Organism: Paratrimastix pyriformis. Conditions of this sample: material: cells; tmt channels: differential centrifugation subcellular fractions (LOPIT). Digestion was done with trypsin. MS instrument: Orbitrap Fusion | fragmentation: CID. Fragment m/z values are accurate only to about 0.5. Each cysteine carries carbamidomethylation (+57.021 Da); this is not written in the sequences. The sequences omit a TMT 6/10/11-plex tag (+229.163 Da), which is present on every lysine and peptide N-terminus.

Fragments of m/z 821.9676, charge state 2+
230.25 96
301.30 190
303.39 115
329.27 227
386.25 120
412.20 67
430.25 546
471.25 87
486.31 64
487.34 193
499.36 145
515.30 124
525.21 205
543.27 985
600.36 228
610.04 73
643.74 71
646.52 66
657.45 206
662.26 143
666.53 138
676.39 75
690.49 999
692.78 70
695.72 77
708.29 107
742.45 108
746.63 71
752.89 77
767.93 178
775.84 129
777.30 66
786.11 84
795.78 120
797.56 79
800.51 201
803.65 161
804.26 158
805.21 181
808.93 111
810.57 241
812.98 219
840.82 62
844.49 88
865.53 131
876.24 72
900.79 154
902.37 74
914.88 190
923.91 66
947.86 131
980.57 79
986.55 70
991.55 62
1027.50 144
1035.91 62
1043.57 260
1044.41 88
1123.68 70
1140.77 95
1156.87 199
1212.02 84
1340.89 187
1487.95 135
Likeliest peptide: AWLGWALLAEQR [confident]
Mods: only the fixed ones
Chemical formula: C75[13C]4H120N19[15N]O18
Precursor mass error: +0.8 ppm
Cleavages seen: 8 of 11
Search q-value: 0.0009
Protein: Transformation/transcription domain-associated protein (PAPYR_1892, A0ABQ8URJ0)
Organism: Paratrimastix pyriformis
Peak annotations: y_2 303.39 | y_7 800.51 | y_8 986.55 | y_9 1043.57 | y_10 1156.87 | b_1 301.30 | b_2 487.34 | b_3 600.36 | b_4 657.45 | b_7 1027.50 | b_8 1140.77 | b_10 1340.89 | y_4-NH3 486.31 | b_8-NH3 1123.68 | precursor-H2O^2 812.98 | y_9 iso1 1044.41